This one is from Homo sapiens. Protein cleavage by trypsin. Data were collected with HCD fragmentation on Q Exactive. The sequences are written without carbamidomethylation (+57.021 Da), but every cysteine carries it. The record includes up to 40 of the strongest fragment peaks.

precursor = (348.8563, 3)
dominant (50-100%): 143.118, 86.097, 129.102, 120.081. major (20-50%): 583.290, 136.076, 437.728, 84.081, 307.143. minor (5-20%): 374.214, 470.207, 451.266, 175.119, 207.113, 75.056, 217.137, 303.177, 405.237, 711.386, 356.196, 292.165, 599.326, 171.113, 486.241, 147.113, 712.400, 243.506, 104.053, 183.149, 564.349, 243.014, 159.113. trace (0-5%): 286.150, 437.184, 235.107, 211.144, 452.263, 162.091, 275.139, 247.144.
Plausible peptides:
1. GIYKLYCK (99%)
Modified residues: only the fixed ones
Molecular formula: C49H77N11O12S
Calculated mass: 1043.5474 Da
Precursor error: -0.3 ppm
Bonds covered: 6 of 7
Source protein: PHD finger protein 6 (PHF6, Q8IWS0)
Taxon: Homo sapiens
Precursor neutral mass: 1043.547 Da
Annotation: 147.113 y1; 307.143 y2; 470.207 y3; 583.290 y4; 711.386 y5; 356.196 y5++; 437.728 y6++; 171.113 b2; 129.102 y1-H2O; 143.118 a2; 292.165 int(YK); 437.184 int(LYC); 84.081 imm(K-NH3); 86.097 imm(L/I); 136.076 imm(Y)